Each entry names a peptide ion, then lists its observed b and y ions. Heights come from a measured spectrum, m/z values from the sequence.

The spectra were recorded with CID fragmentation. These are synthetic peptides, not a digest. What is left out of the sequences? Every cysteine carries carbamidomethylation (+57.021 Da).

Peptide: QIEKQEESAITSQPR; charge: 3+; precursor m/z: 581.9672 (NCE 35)
[1043.500,187] = b9+
[808.418,187] = y14++
[772.431,62] = y7+
[751.876,62] = y13++
[736.865,937] = b13++
[701.394,500] = y6+
[629.320,624] = b11++
[588.310,999] = y5+
[522.254,749] = b9++
[499.287,125] = b4+
[487.262,687] = y4+
[400.230,250] = y3+
[272.172,437] = y2+
[244.135,125] = y4++

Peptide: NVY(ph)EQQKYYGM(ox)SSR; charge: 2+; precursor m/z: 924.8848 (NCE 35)
[1635.651,30] = y12+
[1587.619,40] = b12+
[1500.587,60] = b11+
[1392.621,180] = y11+
[1353.551,80] = b10+
[1296.530,270] = b9+
[1263.579,170] = y10+
[1135.520,220] = y9+
[1133.466,60] = b8+
[1007.461,330] = y8+
[970.403,130] = b7+
[879.367,999] = y7+
[867.863,539] = y13++
[842.308,400] = b6+
[837.829,70] = b13++
[818.329,839] = y12++
[750.797,20] = b11++
[716.303,460] = y6+
[714.249,190] = b5+
[696.814,40] = y11++
[677.279,30] = b10++
[586.191,230] = b4+
[567.237,30] = b8++
[553.240,310] = y5+
[504.234,10] = y8++
[496.218,60] = y4+
[485.705,30] = b7++
[457.148,150] = b3+
[440.187,60] = y7++
[349.183,70] = y3+

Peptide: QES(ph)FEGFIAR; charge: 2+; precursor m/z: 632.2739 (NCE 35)
[1135.482,20] = y9+
[1089.429,20] = b9+
[1018.392,20] = b8+
[1006.439,120] = y8+
[905.308,20] = b7+
[839.441,150] = y7+
[758.239,40] = b6+
[701.218,70] = b5+
[692.373,470] = y6+
[572.175,70] = b4+
[568.245,200] = y9++
[563.330,999] = y5+
[506.309,220] = y4+
[503.723,70] = y8++
[425.107,50] = b3+
[420.224,20] = y7++
[359.240,659] = y3+
[258.108,80] = b2+
[246.156,340] = y2+

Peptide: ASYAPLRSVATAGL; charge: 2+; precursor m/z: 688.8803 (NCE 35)
[1245.659,30] = b13+
[1188.637,91] = b12+
[1117.600,439] = b11+
[1055.621,121] = y11+
[1016.552,681] = b10+
[984.584,999] = y10+
[945.515,560] = b9+
[887.531,45] = y9+
[846.447,76] = b8+
[774.447,91] = y8+
[759.415,136] = b7+
[653.362,61] = y13++
[623.333,757] = b13++
[618.346,106] = y7+
[609.846,197] = y12++
[603.314,121] = b6+
[594.822,741] = b12++
[559.304,272] = b11++
[531.314,76] = y6+
[528.314,151] = y11++
[508.780,61] = b10++
[492.795,91] = y10++
[490.230,30] = b5+
[473.261,15] = b9++
[444.269,15] = y9++
[432.245,212] = y5+
[423.727,15] = b8++
[393.177,227] = b4+
[361.208,212] = y4+
[322.140,106] = b3+
[260.160,106] = y3+

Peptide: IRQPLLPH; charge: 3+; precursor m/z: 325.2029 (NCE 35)
[608.388,20] = b5+
[576.350,180] = y5+
[495.304,30] = b4+
[479.298,40] = y4+
[398.251,500] = b3+
[366.214,659] = y3+
[361.240,50] = b6++
[352.708,30] = y6++
[304.698,579] = b5++
[288.679,999] = y5++
[270.192,120] = b2+
[253.130,80] = y2+
[248.156,350] = b4++
[240.152,10] = y4++
[199.629,210] = b3++
[183.610,40] = y3++
[156.077,100] = y1+

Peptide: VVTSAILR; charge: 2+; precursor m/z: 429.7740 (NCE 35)
[759.472,20] = y7+
[684.429,30] = b7+
[660.404,999] = y6+
[571.345,20] = b6+
[559.356,90] = y5+
[472.324,60] = y4+
[458.261,60] = b5+
[401.287,160] = y3+
[387.224,30] = b4+
[380.240,10] = y7++
[330.706,50] = y6++
[300.192,60] = b3+
[288.203,50] = y2+
[199.144,330] = b2+
[175.119,40] = y1+

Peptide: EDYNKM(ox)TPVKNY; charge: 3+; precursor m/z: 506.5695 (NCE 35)
[668.814,143] = b11++
[637.316,143] = y10++
[620.340,999] = y5+
[498.763,285] = y8++
[449.684,285] = b7++
[310.674,571] = y5++

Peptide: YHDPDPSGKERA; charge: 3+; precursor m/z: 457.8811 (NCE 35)
[628.236,310] = b5+
[560.315,10] = y5+
[536.257,130] = y10++
[478.743,90] = y9++
[416.156,60] = b3+
[372.704,999] = y7++
[301.130,70] = b2+

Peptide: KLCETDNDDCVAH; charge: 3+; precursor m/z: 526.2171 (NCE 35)
[976.404,77] = b8+
[861.377,128] = b7+
[830.310,154] = y7+
[747.334,384] = b6+
[724.774,77] = y12++
[716.267,410] = y6+
[711.287,102] = b12++
[675.769,128] = b11++
[668.232,179] = y11++
[632.307,230] = b5+
[626.234,230] = b10++
[601.240,845] = y5+
[588.217,128] = y10++
[546.219,512] = b9++
[531.260,128] = b4+
[488.706,999] = b8++
[486.213,794] = y4+
[473.172,128] = y8++
[431.192,230] = b7++
[415.659,512] = y7++
[402.217,282] = b3+
[374.171,179] = b6++
[358.637,205] = y6++
[326.182,384] = y3+
[316.657,51] = b5++
[301.124,179] = y5++
[243.610,102] = y4++
[242.186,154] = b2+
[227.114,230] = y2+
[156.077,77] = y1+

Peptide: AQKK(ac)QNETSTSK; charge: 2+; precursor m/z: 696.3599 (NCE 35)
[1245.607,40] = b11+
[1192.617,240] = y10+
[1158.575,170] = b10+
[1064.522,889] = y9+
[1057.527,100] = b9+
[970.495,80] = b8+
[894.416,539] = y8+
[869.448,120] = b7+
[766.358,340] = y7+
[740.405,40] = b6+
[660.841,140] = y11++
[652.315,509] = y6+
[626.362,130] = b5+
[596.812,999] = y10++
[579.791,10] = b10++
[532.765,50] = y9++
[523.272,210] = y5+
[498.303,360] = b4+
[485.751,20] = b8++
[422.225,90] = y4+
[370.706,20] = b6++
[335.193,90] = y3+
[328.198,20] = b3+
[326.661,80] = y6++
[234.145,70] = y2+
[200.103,30] = b2+

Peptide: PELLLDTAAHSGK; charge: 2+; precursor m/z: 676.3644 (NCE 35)
[1205.616,125] = b12+
[1148.595,83] = b11+
[1125.626,291] = y11+
[1061.563,250] = b10+
[1012.542,500] = y10+
[924.504,166] = b9+
[899.458,999] = y9+
[853.467,83] = b8+
[786.374,874] = y8+
[782.429,83] = b7+
[681.382,83] = b6+
[671.347,166] = y7+
[627.838,125] = y12++
[603.312,42] = b12++
[574.801,42] = b11++
[570.299,208] = y6+
[566.355,291] = b5+
[563.317,375] = y11++
[531.285,83] = b10++
[499.262,166] = y5+
[453.271,291] = b4+
[428.225,291] = y4+
[340.187,500] = b3+
[291.166,125] = y3+
[227.103,333] = b2+

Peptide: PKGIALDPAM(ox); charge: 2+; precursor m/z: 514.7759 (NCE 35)
[931.492,20] = y9+
[863.499,350] = b9+
[803.397,40] = y8+
[792.461,20] = b8+
[746.375,10] = y7+
[695.409,999] = b7+
[633.291,160] = y6+
[580.382,759] = b6+
[562.254,70] = y5+
[467.298,120] = b5+
[466.250,200] = y9++
[449.170,709] = y4+
[432.253,160] = b9++
[396.261,150] = b4+
[334.143,779] = y3+
[237.090,70] = y2+
[226.155,40] = b2+
[166.053,160] = y1+

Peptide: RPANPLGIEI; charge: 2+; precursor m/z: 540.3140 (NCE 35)
[948.526,110] = b9+
[819.484,699] = b8+
[706.399,100] = b7+
[649.378,140] = b6+
[641.387,70] = y6+
[474.767,999] = b9++
[439.241,100] = b4+
[431.250,30] = y4+
[410.245,330] = b8++
[374.229,20] = y3+
[353.703,20] = b7++
[261.145,140] = y2+
[254.161,10] = b2+

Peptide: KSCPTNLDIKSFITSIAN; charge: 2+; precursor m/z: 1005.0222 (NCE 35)
[1633.880,81] = y15+
[1605.830,54] = b14+
[1504.783,270] = b13+
[1391.699,162] = b12+
[1321.736,54] = y12+
[1244.630,81] = b11+
[1208.652,189] = y11+
[1157.598,297] = b10+
[1093.625,378] = y10+
[1029.503,459] = b9+
[980.541,189] = y9+
[940.975,135] = y17++
[938.995,999] = b17++
[916.419,756] = b8+
[903.477,594] = b16++
[897.459,108] = y16++
[852.446,54] = y8+
[846.935,162] = b15++
[817.443,108] = y15++
[803.419,189] = b14++
[801.392,378] = b7+
[765.414,81] = y7+
[752.895,108] = b13++
[696.353,54] = b12++
[688.308,81] = b6+
[661.372,27] = y12++
[618.346,135] = y6+
[604.830,27] = y11++
[579.303,54] = b10++
[574.265,54] = b5+
[505.262,81] = y5+
[376.165,54] = b3+